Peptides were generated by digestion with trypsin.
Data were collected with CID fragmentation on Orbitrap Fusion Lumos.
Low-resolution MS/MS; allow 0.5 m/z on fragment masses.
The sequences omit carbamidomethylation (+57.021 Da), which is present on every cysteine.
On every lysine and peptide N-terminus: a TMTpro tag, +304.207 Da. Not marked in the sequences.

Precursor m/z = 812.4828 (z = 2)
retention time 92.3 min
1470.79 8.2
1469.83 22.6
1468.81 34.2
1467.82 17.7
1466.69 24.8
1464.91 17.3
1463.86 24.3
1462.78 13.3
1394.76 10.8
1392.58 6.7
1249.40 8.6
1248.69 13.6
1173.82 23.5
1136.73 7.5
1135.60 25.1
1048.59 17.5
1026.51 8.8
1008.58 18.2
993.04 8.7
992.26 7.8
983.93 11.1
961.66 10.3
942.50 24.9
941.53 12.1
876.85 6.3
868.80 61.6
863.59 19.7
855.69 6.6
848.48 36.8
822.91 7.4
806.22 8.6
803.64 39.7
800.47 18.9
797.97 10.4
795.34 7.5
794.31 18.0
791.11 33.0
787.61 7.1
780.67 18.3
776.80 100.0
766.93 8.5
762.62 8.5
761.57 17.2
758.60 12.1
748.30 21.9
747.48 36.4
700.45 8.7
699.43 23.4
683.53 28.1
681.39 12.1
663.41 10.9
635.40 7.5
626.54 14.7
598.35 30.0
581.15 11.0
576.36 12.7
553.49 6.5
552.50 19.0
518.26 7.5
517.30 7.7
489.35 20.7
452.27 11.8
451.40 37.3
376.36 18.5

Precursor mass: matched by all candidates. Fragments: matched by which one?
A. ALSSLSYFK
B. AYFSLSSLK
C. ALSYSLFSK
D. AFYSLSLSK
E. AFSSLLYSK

A. Matches (b and y ions) = 16 for A, 4 for B, 8 for C, 4 for D and 4 for E.

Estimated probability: 0.99
Annotated peaks: 376.36 -> b1, 451.40 -> y1, 452.27 -> y1 13C, 489.35 -> b2, 576.36 -> b3, 598.35 -> y2, 635.40 -> a4, 663.41 -> b4, 758.60 -> b5-H2O, 761.57 -> y3, 762.62 -> y3 13C, 776.80 -> b5, 803.64 -> precursor-H2O^2+, 848.48 -> y4, 863.59 -> b6, 961.66 -> y5, 1008.58 -> b7-H2O, 1026.51 -> b7, 1048.59 -> y6, 1135.60 -> y7, 1136.73 -> y7 13C, 1173.82 -> b8, 1248.69 -> y8